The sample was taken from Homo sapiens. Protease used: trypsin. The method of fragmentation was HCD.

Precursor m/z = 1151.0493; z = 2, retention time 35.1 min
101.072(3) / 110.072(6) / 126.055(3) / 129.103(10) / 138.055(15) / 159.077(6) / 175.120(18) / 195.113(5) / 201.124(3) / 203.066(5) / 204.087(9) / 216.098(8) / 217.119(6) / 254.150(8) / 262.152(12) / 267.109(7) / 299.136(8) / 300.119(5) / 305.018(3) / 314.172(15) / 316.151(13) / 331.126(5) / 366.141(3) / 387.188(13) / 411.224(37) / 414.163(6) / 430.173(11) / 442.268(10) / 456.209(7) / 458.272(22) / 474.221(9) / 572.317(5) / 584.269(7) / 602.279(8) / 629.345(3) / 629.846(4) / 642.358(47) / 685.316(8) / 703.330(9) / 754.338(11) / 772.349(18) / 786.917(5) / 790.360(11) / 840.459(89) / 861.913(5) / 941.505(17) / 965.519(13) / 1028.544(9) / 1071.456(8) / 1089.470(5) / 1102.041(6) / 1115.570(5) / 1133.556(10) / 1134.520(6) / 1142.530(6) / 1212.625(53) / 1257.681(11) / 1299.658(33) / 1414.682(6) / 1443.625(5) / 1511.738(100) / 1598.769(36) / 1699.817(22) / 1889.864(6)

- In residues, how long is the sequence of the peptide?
  23 residues long.

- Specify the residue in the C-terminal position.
  R = arginine.

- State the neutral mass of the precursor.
  Applying (m/z − 1.00728) × 2 yields 2300.084 Da.

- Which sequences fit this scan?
  ASLDSQTSPDSPSSTPTPSPVSR (99%)

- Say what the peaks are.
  {"1511.738": "y15", "840.459": "y8", "1212.625": "y12", "642.358": "y6", "1598.769": "y16", "1299.658": "y13", "1699.817": "y17", "458.272": "y4", "772.349": "b8-H2O", "175.120": "y1", "941.505": "y9", "387.188": "b4", "316.151": "internal SLD", "262.152": "y2", "790.360": "b8", "474.221": "b5", "703.330": "b7", "1028.544": "y10", "1071.456": "b11-H2O", "254.150": "b3-H2O", "602.279": "b6", "685.316": "b7-H2O", "216.098": "internal SQ", "584.269": "b6-H2O", "456.209": "b5-H2O", "1414.682": "y14", "159.077": "b2", "1142.530": "precursor-NH3(2+)", "1443.625": "b15-H2O", "1115.570": "y11", "1089.470": "b11", "331.126": "internal DSQ", "203.066": "internal DS", "300.119": "internal SPD", "201.124": "internal SL", "101.072": "Q immonium"}

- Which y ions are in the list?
  y1, y2, y4, y6, y8, y9, y10, y11, y12, y13, y14, y15, y16 and y17.

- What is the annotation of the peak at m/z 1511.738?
  m/z 1511.738 is identified as y15, representing the last 15 residues (PDSPSSTPTPSPVSR), charge 1+.

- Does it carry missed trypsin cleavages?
  Missed sites: 0.

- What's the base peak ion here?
  The peak at m/z 1511.738 is y15: the last 15 residues (PDSPSSTPTPSPVSR), charge 1+.